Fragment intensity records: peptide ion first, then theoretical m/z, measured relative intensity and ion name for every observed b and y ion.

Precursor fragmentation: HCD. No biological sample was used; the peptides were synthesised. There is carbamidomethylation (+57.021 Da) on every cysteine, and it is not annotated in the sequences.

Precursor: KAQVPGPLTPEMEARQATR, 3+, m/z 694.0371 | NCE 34
175.119	12	y1+
200.139	8	b2+
328.198	7	b3+
351.704	2	y6++
427.266	12	b4+
475.262	2	y4+
481.745	3	y8++
594.793	5	y10++
645.317	3	y11++
702.401	2	y6+
750.385	7	y13++
778.896	11	y14++
827.422	100	y15++
876.957	8	y16++
940.986	2	y17++
976.505	6	y18++
1188.579	3	y10+

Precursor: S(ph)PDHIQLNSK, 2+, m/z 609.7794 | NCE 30
147.113	13	y1+
234.145	20	y2+
265.058	3	b2+
348.188	15	y3+
380.085	2	b3+
420.240	100	y7++
461.272	9	y4+
477.754	9	y8++
517.144	5	b4+
526.280	43	y9++
589.330	22	y5+
630.228	4	b5+
702.414	21	y6+
758.287	5	b6+
839.473	45	y7+
871.371	4	b7+
954.500	5	y8+
985.414	3	b8+
1072.446	2	b9+

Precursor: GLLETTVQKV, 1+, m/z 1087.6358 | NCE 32
171.113	26	b2+
246.181	87	y2+
284.197	71	b3+
374.240	100	y3+
413.239	66	b4+
473.308	69	y4+
514.287	54	b5+
574.356	75	y5+
615.335	93	b6+
675.404	80	y6+
714.403	66	b7+
804.446	39	y7+
842.462	26	b8+
917.530	33	y8+
970.557	13	b9+

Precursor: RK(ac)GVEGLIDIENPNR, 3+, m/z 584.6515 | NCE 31
175.119	5	y1+
193.611	1	y3++
327.214	2	b2+
335.188	8	b6++
371.696	3	y6++
386.215	27	y3+
391.730	16	b7++
448.272	4	b8++
483.304	8	b4+
500.258	38	y4+
505.785	6	b9++
612.346	10	b5+
629.300	62	y5+
669.368	57	b6+
742.384	34	y6+
782.452	100	b7+
857.411	98	y7+
895.536	15	b8+
970.495	18	y8+
1010.563	49	b9+
1123.647	3	b10+
1140.601	1	y10+
1252.690	2	b11+

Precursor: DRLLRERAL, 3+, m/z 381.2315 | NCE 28
132.102	26	y1+
203.139	7	y2+
272.135	30	b2+
322.696	22	y5++
327.706	19	b5++
359.240	22	y3+
379.238	59	y6++
385.219	63	b3+
392.227	15	b6++
435.780	100	y7++
470.278	15	b7++
488.283	52	y4+
498.303	33	b4+
505.796	30	b8++

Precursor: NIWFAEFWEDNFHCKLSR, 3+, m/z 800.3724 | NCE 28
175.119	12	y1+
228.134	35	b2+
262.151	8	y2+
414.214	25	b3+
503.330	6	y4+
653.304	9	y10++
663.361	14	y5+
746.344	12	y11++
819.878	20	y12++
884.399	31	y13++
919.918	61	y14++
993.452	68	y15++
1061.531	14	y8+
1086.491	100	y16++
1176.558	8	y9+
1305.600	9	y10+
1491.680	14	y11+